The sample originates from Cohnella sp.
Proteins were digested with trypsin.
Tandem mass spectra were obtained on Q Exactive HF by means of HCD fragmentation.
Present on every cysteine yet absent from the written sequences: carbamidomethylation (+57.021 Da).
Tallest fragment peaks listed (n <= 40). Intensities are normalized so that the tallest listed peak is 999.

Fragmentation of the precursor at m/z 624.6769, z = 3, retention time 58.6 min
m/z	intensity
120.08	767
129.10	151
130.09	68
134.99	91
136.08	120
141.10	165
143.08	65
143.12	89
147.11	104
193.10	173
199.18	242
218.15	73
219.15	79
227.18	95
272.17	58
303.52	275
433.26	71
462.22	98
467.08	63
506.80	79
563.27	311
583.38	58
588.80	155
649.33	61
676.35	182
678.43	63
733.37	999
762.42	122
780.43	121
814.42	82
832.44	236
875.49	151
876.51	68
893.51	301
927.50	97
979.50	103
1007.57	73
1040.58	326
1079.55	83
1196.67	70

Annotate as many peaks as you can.
mz,ion
147.11,y1
218.15,y2
462.22,y4
563.27,y5
676.35,y6
733.37,y7
832.44,y8
979.50,y9
227.18,b2
780.43,b7
893.51,b8
1040.58,b9
1196.67,b11
129.10,y1-H2O
130.09,y1-NH3
814.42,y8-H2O
762.42,b7-H2O
875.49,b8-H2O
199.18,a2
120.08,imm F

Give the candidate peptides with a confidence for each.
1) ILTDHLSLFVGLTDEAK | 0.99

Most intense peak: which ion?
The signal at m/z 733.37 is annotated y7: the last 7 residues (GLTDEAK), charge 1+.

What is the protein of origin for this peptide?
DNA-directed RNA polymerase subunit alpha (rpoA, A0A3D9HUG4, Cohnella phaseoli), residues 216 to 232 (other genes whose proteins hold it: 1).